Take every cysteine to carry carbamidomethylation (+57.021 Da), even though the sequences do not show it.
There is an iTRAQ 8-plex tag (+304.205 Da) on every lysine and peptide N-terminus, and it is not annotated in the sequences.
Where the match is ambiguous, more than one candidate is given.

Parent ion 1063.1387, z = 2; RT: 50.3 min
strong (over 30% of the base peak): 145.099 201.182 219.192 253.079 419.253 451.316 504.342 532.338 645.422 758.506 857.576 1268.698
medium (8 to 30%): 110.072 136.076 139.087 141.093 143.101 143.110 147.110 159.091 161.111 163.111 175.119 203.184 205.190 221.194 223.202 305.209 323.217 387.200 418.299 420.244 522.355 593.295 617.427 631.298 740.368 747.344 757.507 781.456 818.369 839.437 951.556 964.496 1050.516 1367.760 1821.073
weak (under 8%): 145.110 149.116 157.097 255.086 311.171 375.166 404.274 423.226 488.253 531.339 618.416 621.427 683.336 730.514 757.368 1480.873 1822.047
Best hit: NIIIVPGYGLCVAK
ID confidence: very high
PTMs: only the fixed ones
Precursor mass error: +1.8 ppm
Share of listed intensity explained: 54%
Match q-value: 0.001
Precursor neutral mass: 2124.263 Da
Order taken from the database: P6-Y8, G9-L10
Peak identities: immonium Y (136.076); internal-PGYG (375.166); b1 (419.253); y1 (451.316); internal-PGYGL (488.253); a2 (504.342); y2 (522.355); b2 (532.338); a3 (617.427); y3 (621.427); b3 (645.422); a4 (730.514); b4 (758.506); y4 (781.456); b5 (857.576); y6 (951.556); y9 (1268.698); y10 (1367.760)

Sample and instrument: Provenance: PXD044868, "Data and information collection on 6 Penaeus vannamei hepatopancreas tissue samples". The material is from Penaeus vannamei. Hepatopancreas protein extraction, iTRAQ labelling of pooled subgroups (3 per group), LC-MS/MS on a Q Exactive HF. The sample: material: hepatopancreas; treatment: white spot syndrome virus infection; time: 12 h post infection. The protease here was trypsin. Instrument of acquisition: Q Exactive HF.